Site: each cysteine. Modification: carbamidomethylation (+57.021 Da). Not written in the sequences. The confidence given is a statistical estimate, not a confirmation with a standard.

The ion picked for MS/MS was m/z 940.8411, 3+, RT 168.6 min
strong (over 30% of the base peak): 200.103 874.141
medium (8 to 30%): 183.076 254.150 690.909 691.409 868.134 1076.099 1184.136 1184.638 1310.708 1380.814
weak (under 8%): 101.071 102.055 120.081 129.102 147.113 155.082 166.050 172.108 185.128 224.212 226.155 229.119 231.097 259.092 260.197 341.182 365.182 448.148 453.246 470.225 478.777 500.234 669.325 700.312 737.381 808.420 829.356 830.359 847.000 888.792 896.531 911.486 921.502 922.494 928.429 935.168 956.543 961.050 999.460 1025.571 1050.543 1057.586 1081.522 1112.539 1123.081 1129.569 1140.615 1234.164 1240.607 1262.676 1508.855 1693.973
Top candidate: AQPGVSETEEVALQPLLTPKDEVQLK picked at isotope +1
P(correct): 90%
Competing matches: -
Explained intensity: 73% | Cleavages seen: 14 of 25 | Measured neutral mass: 2819.501 Da (M+1 peak) | Stretches of unproven order: A1-Q2, P3-V5, A12-L13, P15-L17, P19-Q24
Interpreted peaks:
| m/z | ion |
|---|---|
| 874.141 | y24(3+) |
| 200.103 | b2 |
| 1310.708 | y24(2+) |
| 1184.638 | y21(2+) M+1 |
| 183.076 | b2-NH3 |
| 254.150 | internal PGV |
| 1380.814 | y12 |
| 1184.136 | y21(2+) |
| 691.409 | y12(2+) M+1 |
| 690.909 | y12(2+) |
| 1076.099 | y19(2+) |
| 956.543 | y8 |
| 896.531 | y16(2+) |
| 847.000 | y15(2+) |
| 453.246 | b5 |
| 1025.571 | y18(2+) |
| 470.225 | internal PKDE |
| 961.050 | y17(2+) |
| 341.182 | internal PKD |
| 669.325 | b7 |
| 1057.586 | y9 |
| 260.197 | y2 |
| 147.113 | y1 |
| 1140.615 | y20(2+) |
| 172.108 | a2 |
| 101.071 | imm. Q |
| 129.102 | y1-H2O |
| 102.055 | imm. E |
| 1508.855 | y13 |
| 478.777 | y8(2+) |

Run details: The specimen is from Homo sapiens. Experimental condition: material: cells; strain: 143B.TK- and its rho0 derivative (mixed); method: SILAC labelling, Q Exactive; silac mix: rho0 cells versus parental 143B.TK- cells. Enzyme used for proteolysis: trypsin. Tandem mass spectra were obtained by HCD.